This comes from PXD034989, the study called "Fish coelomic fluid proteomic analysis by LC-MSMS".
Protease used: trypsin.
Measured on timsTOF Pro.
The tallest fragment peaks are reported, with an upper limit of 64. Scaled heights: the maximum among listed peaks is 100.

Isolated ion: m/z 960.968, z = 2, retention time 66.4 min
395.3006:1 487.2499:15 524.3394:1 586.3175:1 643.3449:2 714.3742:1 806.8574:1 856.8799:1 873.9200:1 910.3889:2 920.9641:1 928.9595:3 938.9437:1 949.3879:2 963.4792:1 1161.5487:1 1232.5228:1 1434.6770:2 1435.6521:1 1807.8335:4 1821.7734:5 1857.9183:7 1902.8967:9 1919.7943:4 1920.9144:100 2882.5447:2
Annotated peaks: 487.2499 y5, 586.3175 y6, 643.3449 y7, 714.3742 y8, 1807.8335 y17, 524.3394 b5, 1434.6770 b13, 928.9595 precursor-CH4SO++, 1920.9144 precursor
Top candidate: IPVLTDNM(+15.99)FC(+57.02)AGVPEGGK - 0.90
Modified residues: oxidation on M8 and carbamidomethylation on C10
Formula: C83H133N21O27S2
Theoretical neutral mass: 1919.9121 Da
Share of listed intensity explained: 75%
Backbone bonds with an ion: 6 of 17